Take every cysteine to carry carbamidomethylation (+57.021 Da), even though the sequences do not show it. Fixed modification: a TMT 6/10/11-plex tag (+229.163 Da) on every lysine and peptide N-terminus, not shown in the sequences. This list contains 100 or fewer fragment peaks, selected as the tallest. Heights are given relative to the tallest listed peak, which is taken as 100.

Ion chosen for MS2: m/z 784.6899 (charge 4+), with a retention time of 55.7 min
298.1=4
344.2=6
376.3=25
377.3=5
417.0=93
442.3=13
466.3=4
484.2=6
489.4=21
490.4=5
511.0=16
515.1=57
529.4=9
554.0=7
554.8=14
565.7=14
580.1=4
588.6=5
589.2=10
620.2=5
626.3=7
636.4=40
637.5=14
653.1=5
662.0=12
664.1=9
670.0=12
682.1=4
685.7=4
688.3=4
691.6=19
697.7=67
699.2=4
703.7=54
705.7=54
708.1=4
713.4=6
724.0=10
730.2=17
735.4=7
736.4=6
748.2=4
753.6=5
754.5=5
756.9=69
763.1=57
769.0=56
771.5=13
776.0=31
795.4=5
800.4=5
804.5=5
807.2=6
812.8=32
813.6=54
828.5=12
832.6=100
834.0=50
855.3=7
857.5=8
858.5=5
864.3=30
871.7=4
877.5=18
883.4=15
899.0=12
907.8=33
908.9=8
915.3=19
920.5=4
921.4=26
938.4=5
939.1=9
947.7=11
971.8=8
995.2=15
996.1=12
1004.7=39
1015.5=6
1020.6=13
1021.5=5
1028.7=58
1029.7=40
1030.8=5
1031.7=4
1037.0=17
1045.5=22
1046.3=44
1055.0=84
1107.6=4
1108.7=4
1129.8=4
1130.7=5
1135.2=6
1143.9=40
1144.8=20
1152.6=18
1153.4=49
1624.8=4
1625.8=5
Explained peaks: 376.3 [y1] | 489.4 [y2] | 636.4 [y3] | 735.4 [y4] | 832.6 [y5] | 417.0 [y5++] | 466.3 [y6++] | 1028.7 [y7] | 515.1 [y7++] | 1129.8 [y8] | 565.7 [y8++] | 708.1 [y11++] | 807.2 [y13++] | 864.3 [y14++] | 907.8 [y15++] | 971.8 [y16++] | 442.3 [b2] | 529.4 [b3] | 626.3 [b4] | 713.4 [b5] | 800.4 [b6] | 857.5 [b7] | 1020.6 [b8] | 511.0 [b8++] | 1107.6 [b9] | 662.0 [b11++] | 1624.8 [b14] | 812.8 [b14++] | 947.7 [b17++] | 1055.0 [b19++] | 1152.6 [b21++] | 753.6 [b13-H2O++] | 995.2 [b18-H2O++] | 1045.5 [b19-H2O++] | 1143.9 [b21-H2O++] | 377.3 [y1 iso1] | 490.4 [y2 iso1] | 637.5 [y3 iso1] | 858.5 [b7 iso1] | 1021.5 [b8 iso1] | 1029.7 [y7 iso1] | 1625.8 [b14 iso1]
Plausible peptides:
* VISPSSGYSSQSNTPTALTPVPVFLK (confidence 99%)
Molecular formula: C137[13C]8H233N31[15N]2O43 | Error: +1.1 ppm | Cleavages seen: 23 of 25 | Protein match: NHS-like protein 1 (NHSL1, Q5SYE7) | Position in protein: 849-874 | Protein's organism: Homo sapiens | Neutral mass: 3134.730 Da

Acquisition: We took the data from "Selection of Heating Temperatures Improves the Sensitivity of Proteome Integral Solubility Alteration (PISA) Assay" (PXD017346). The sample was prepared from Homo sapiens. Sample conditions: material: cell line lysate. The sample was digested using trypsin. MS2 spectra: CID, acquired on Orbitrap Fusion. Expect fragment mass errors of up to 0.5 m/z.